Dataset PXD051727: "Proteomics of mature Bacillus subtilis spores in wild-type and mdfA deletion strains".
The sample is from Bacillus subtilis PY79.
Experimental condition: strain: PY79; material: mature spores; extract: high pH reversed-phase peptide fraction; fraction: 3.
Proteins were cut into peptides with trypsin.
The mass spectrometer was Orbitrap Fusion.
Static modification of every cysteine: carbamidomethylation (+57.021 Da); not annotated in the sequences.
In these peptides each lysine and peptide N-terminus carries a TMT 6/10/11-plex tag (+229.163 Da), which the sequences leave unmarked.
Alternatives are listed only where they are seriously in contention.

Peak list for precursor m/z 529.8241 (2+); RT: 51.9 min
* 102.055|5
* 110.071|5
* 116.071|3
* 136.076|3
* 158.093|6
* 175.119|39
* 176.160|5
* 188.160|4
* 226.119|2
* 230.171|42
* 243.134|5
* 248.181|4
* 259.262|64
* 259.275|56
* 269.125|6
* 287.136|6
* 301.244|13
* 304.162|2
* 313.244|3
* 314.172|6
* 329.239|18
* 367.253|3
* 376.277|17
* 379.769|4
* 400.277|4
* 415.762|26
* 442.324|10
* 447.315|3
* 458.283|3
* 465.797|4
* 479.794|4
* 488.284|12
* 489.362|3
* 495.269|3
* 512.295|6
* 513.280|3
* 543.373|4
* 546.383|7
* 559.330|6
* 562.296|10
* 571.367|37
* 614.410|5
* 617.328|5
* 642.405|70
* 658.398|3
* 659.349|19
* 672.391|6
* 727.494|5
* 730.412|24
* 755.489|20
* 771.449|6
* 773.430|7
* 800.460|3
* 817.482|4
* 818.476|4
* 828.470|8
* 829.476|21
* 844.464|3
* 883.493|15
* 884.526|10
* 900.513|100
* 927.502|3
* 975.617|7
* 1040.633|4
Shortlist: {"VLEAIER": "99%"}
Mods: only the fixed ones; Elemental formula: C44[13C]4H84N11[15N]O14; Intensity explained: 41%; Measured neutral mass: 1057.634 Da
Ion assignments:
* 642.405 = b4+
* 230.171 = intact tag
* 175.119 = y1+
* 571.367 = b3+
* 730.412 = y6+
* 755.489 = b5+
* 329.239 = b1+
* 301.244 = a1+
* 488.284 = y4+
* 442.324 = b2+
* 884.526 = b6+
* 314.172 = int. LEA
* 158.093 = y1-NH3+
* 287.136 = y2-NH3+
* 614.410 = a4+
* 617.328 = y5+
* 102.055 = imm E
* 727.494 = a5+
* 543.373 = a3+
* 304.162 = y2+